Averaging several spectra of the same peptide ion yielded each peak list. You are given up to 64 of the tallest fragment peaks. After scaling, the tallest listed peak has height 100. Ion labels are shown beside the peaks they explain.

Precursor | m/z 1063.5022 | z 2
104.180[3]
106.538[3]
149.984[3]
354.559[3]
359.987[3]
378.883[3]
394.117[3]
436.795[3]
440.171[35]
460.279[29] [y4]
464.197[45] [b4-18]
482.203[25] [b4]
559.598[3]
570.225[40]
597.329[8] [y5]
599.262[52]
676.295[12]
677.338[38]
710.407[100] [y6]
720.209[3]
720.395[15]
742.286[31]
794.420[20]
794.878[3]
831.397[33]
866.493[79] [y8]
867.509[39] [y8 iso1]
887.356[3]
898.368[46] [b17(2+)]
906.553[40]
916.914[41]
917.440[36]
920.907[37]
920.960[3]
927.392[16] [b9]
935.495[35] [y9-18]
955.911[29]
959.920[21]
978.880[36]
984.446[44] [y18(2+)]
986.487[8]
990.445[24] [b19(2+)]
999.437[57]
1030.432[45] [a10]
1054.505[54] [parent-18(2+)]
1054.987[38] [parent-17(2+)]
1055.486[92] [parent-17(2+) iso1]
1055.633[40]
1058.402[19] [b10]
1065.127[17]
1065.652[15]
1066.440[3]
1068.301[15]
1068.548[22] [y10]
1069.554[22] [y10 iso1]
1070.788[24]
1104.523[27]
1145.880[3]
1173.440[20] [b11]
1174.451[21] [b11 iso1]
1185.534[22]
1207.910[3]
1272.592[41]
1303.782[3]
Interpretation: GTHWGSDSVMDSGVLHEIAK (confidence 0.98)
Modified residues: none | Elemental formula: C91H140N26O31S | Monoisotopic mass: 2124.9899 Da | Source protein: Deoxymugineic acid synthase 1 (DMAS1, B4F9A4) | Residues: 213-232 | Order taken from the database: G1-T2, H3-W4, G5-V9, G13-V14, I18-A19

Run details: The sample was obtained from Zea mays. Precursors were fragmented using CID.